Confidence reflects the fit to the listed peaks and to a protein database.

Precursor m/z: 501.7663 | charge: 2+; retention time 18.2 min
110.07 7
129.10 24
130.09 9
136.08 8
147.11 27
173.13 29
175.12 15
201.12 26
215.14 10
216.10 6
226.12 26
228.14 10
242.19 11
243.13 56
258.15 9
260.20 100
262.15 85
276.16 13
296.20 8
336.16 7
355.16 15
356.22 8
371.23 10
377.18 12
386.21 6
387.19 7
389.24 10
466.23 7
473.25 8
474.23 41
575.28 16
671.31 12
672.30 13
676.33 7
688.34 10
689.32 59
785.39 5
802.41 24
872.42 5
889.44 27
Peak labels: y1 = 175.12; y2 = 262.15; y3 = 377.18; y4 = 474.23; y5 = 575.28; y6 = 689.32; y7 = 802.41; y8 = 889.44; b2 = 201.12; y6-H2O = 671.31; y6-NH3 = 672.30; y6-H2O²⁺ = 336.16; y7-NH3 = 785.39; y8-NH3 = 872.42; b3-H2O = 296.20; a2 = 173.13; int. NT = 216.10; int. IN = 228.14
What it could be:
  LSINTPN[Deamidated]SR	confident
Elemental formula: C41H71N13O16
Theoretical neutral mass: 1001.5142 Da
Error: +3.9 ppm
Explained intensity: 51%
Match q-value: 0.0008
Precursor neutral mass: 1001.518 Da

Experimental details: The proteins had been digested by trypsin. Acquired on Orbitrap Fusion Lumos with HCD.